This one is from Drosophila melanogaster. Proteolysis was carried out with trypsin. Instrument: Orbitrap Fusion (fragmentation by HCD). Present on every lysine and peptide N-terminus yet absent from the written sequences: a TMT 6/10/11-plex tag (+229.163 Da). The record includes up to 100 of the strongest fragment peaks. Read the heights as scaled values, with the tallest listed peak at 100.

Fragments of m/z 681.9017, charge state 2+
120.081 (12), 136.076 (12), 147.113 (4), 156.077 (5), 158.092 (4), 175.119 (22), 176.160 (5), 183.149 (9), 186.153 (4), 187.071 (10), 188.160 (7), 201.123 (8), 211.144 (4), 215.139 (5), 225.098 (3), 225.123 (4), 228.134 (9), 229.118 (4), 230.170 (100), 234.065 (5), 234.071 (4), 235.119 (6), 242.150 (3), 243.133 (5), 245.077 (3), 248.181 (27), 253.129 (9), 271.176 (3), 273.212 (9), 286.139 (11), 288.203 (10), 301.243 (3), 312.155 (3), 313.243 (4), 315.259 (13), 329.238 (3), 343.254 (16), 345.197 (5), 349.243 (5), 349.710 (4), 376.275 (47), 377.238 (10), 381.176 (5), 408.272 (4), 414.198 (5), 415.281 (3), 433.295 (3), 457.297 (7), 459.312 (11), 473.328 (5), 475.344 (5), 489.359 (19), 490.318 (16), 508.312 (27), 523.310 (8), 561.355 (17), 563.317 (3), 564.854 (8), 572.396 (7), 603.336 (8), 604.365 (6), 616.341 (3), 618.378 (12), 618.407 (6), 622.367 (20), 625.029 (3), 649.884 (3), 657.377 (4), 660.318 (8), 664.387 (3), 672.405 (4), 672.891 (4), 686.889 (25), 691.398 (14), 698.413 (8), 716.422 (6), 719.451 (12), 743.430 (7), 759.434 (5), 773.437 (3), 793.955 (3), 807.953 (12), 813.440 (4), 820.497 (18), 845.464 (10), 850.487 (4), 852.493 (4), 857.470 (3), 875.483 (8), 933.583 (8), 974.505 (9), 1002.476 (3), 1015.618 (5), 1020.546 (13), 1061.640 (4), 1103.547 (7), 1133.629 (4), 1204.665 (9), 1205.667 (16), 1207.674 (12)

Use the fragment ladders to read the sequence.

Taking the precursor at m/z 681.9017 with its charge of 2+, we get a neutral mass of 1361.789 Da.

Beginning at water plus a proton (19.018), read the y ions from the C-terminus:
y1 175.119: +156.101 = R
y2 288.203: +113.084 = L/I
y? 672.405: +384.202 = an unassigned stretch
y? 759.434: +87.029 = S
y? 1020.546: +261.112 = a mass that would fit F + N
MH+ minus the last y ion: 342.25 = L/I with the terminal +229.16

b series, N-terminal end first, starting from the mass of a proton (1.007):
b1 343.254: +342.247 = L/I with the terminal +229.16
b2 457.297: +114.043 = N
b3 604.365: +147.068 = F
b4 691.398: +87.033 = S
b6 875.483: +184.085 = a mass that would fit P + S

Between the cleavages of b 875.483 and y 288.203, by the precursor mass: 200.12 = a mass that would fit L/I + S, or T + V

Sequence with mass gaps: LNFS(184.085 Da)(200.12 Da)LR. I and L are not distinguished.

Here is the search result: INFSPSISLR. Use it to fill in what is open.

- PS: calculated 184.085, observed 184.085
- IS: calculated 200.116, observed 200.12
Peptide mass: 1361.787 Da (calculated).

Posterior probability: 99%
Peak annotations: 120.081: immonium F, 158.092: y1-NH3, 175.119: y1, 230.170: whole tag, 271.176: y2-NH3, 288.203: y2, 315.259: a1, 343.254: b1, 457.297: b2, 604.365: b3, 672.405: y6, 672.891: p-H2O 2+, 691.398: b4, 759.434: y7, 857.470: b6-H2O, 875.483: b6, 1020.546: y9